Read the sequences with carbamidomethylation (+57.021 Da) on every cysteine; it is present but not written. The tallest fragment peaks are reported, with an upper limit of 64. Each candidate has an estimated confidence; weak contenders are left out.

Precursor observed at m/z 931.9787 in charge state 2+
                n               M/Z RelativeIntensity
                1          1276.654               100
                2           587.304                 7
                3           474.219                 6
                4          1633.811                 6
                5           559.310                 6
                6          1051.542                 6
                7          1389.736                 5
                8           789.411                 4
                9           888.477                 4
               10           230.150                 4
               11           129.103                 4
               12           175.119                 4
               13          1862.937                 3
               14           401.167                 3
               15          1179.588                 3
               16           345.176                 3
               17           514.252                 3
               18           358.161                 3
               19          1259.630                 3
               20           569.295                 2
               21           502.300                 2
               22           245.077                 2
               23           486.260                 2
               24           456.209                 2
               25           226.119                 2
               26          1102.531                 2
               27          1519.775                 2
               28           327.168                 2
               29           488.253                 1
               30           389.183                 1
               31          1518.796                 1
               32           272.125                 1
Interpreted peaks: y1 175.119; y4 502.300; y7 789.411; y8 888.477; y9 1051.542; y11 1276.654; y12 1389.736; y14 1633.811; b2 230.150; b3 345.176; b4 474.219; b5 587.304; y11-NH3 1259.630; b3-H2O 327.168; b4-H2O 456.209; b5-H2O 569.295; a5 559.310; internal PQ 226.119; internal DE 245.077; internal DEI 358.161; internal PQY 389.183; internal PQYV 488.253
Putative IDs:
* TKDEIPQYVSAEVIDR 99%
Modified residues: none; Molecular formula: C81H131N21O29; Monoisotopic mass: 1861.9422 Da; Error: +0.4 ppm; Intensity explained: 88%; Bond coverage: 9 of 15; Source protein: UPF0389 protein CG9231-like (LOC113500740, A0A7E5W9R4); Position in protein: 62-77; Species: Trichoplusia ni; Precursor neutral mass: 1861.943 Da; Order taken from the database: T1-K2, P6-Q7, S10-E12, V13-D15

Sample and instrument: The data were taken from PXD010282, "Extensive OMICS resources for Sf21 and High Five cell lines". Species listed for the study: Spodoptera frugiperda and Trichoplusia ni. Experimental condition: strain: High Five; material: cells; extract: tryptic peptides, high pH reversed-phase prefractionated; method: MaxQuant Andromeda peak list, HCD FTMS. Digestion enzyme: trypsin. The software merged each recognised isotope cluster into one peak at charge 1.